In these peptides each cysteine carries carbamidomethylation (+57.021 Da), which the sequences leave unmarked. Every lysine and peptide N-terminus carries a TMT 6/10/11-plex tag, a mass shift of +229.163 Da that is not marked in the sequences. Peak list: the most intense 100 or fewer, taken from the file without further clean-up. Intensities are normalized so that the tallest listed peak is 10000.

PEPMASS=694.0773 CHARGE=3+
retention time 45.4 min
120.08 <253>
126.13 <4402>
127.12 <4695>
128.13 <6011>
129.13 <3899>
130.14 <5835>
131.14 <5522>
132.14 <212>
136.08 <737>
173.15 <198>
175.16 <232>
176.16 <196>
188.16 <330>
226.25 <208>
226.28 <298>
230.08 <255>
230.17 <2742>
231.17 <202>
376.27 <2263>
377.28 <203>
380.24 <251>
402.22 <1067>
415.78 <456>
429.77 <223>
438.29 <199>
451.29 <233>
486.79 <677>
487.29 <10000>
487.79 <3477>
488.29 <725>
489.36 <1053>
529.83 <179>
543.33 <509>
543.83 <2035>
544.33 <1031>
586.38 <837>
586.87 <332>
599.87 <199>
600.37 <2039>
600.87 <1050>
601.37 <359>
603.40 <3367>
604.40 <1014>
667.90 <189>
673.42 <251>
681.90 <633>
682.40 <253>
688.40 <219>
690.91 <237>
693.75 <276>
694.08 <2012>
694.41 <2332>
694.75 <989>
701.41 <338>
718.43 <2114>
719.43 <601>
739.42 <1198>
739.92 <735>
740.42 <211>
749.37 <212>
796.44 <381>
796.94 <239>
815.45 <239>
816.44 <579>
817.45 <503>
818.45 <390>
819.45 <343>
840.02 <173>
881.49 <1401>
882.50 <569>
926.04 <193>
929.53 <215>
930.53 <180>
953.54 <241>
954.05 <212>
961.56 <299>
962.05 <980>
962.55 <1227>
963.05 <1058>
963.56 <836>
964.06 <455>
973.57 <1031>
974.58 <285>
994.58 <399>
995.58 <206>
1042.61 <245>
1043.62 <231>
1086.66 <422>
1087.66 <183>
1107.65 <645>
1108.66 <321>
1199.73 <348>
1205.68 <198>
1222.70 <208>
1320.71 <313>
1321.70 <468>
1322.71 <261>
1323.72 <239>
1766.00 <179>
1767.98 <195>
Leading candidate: GDKVDILYN[Deamidated]NIK
Assignment confidence: 99%
Precursor mass error: -4.0 ppm
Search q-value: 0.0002
Protein's organism: Homo sapiens
Neutral mass: 2079.210 Da
Order taken from the database: G1-D2
Interpreted peaks: y1 = 376.27, y2 = 489.36, y3 = 603.40, y4 = 718.43, y5 = 881.49, y6 = 994.58, y7 = 1107.65, b2 = 402.22, b3^2+ = 380.24, b4^2+ = 429.77, b5 = 973.57, b5^2+ = 487.29, b6 = 1086.66, b6^2+ = 543.83, b7 = 1199.73, b7^2+ = 600.37, b8^2+ = 681.90, b9^2+ = 739.42, b10^2+ = 796.44, y3-NH3 = 586.38, precursor-NH3^3+ = 688.40, precursor^3+ = 694.08, internal N[Deamidated]N = 230.08, Y immonium = 136.08, tag ion = 230.17, reporter = 126.13, reporter = 127.12, reporter = 128.13, reporter = 129.13, reporter = 130.14, reporter = 131.14, reporter 13C = 132.14, tag ion 13C = 231.17, y1 13C = 377.28, b5^2+ 13C = 487.79, b5^2+ 13C2 = 488.29, b6^2+ 13C = 544.33, b7^2+ 13C = 600.87, b7^2+ 13C2 = 601.37, y3 13C = 604.40, b8^2+ 13C = 682.40, precursor^3+ 13C = 694.41, precursor^3+ 13C2 = 694.75, y4 13C = 719.43, b9^2+ 13C = 739.92, b9^2+ 13C2 = 740.42, b10^2+ 13C = 796.94, y5 13C = 882.50, b5 13C = 974.58, y6 13C = 995.58, b6 13C = 1087.66, y7 13C = 1108.66

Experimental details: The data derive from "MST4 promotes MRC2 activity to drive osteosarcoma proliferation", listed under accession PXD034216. The specimen is from Homo sapiens. Sample conditions: strain: SaOS-2; material: osteosarcoma cells; tmt mix: MST4 overexpression and empty vector control, three replicates each. The proteins had been digested by trypsin. The peptide ions were fragmented by HCD; the mass spectrometer was Orbitrap Fusion.